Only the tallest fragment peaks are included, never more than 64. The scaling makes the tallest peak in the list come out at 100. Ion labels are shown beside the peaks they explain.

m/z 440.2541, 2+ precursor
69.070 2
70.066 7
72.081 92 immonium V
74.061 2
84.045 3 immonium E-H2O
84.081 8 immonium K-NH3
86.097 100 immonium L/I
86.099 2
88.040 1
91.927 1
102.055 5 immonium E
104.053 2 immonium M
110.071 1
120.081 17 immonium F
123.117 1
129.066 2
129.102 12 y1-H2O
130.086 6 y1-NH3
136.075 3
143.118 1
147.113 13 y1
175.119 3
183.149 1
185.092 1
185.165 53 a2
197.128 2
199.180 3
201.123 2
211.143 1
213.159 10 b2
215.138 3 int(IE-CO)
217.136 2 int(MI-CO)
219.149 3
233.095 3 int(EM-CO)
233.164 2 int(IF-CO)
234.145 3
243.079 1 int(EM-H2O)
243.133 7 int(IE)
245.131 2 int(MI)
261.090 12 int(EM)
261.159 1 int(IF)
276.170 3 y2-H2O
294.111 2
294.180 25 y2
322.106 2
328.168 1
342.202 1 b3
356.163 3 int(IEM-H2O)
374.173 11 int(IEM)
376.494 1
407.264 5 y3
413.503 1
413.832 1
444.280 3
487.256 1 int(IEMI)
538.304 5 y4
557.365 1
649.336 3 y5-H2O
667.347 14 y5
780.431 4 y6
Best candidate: VIEMIFK (99%)
Chemical formula: C42H70N8O10S
Precursor mass error: +0.1 ppm
Intensity explained: 89%
Bonds covered: 6 of 6
Protein: DUF438 domain-containing protein (Cthe_1509, A3DFK8)
Position in protein: 209-215
Observed mass: 878.494 Da

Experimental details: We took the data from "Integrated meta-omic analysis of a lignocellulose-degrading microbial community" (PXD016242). Sample conditions: organism: SEM1b microbial consortium (Ruminiclostridium thermocellum, Coprothermobacter proteolyticus, Methanothermobacter thermautotrophicus and others); material: cells from culture; medium: spruce cellulose medium; time: 18 h. The proteins had been digested by trypsin. Fragment spectra were generated by HCD and measured on Q Exactive.